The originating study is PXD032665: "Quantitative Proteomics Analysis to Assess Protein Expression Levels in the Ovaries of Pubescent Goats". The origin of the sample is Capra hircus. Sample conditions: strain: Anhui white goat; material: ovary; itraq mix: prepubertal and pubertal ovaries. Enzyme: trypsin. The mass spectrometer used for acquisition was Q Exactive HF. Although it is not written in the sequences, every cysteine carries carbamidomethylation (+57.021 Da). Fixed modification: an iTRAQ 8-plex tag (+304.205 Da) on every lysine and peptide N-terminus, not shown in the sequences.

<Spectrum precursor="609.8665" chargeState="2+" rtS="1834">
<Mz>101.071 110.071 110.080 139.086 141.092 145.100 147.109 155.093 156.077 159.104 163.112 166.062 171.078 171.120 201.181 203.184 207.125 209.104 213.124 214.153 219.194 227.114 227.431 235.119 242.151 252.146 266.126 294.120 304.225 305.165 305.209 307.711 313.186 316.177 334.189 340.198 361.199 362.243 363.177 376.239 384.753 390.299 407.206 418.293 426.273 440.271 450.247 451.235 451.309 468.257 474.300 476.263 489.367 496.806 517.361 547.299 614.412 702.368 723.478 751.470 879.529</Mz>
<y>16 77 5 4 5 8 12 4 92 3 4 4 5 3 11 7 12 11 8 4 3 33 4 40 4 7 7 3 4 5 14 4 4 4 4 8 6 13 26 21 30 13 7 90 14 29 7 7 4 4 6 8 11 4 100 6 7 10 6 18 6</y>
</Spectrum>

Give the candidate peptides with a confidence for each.
LVPHQLAH [0.99]

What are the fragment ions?
156.08 [y1], 227.11 [y2], 340.20 [y3], 468.26 [y4], 702.37 [y6], 418.29 [b1], 517.36 [b2], 614.41 [b3], 751.47 [b4], 376.24 [b4 2+], 879.53 [b5], 440.27 [b5 2+], 496.81 [b6 2+], 451.24 [y4-NH3], 390.30 [a1], 489.37 [a2], 723.48 [a4], 235.12 [int(PH)], 313.19 [int(QLA)], 363.18 [int(PHQ)], 547.30 [int(PHQLA)], 101.07 [Q immonium], 110.07 [H immonium], 305.21 [intact tag]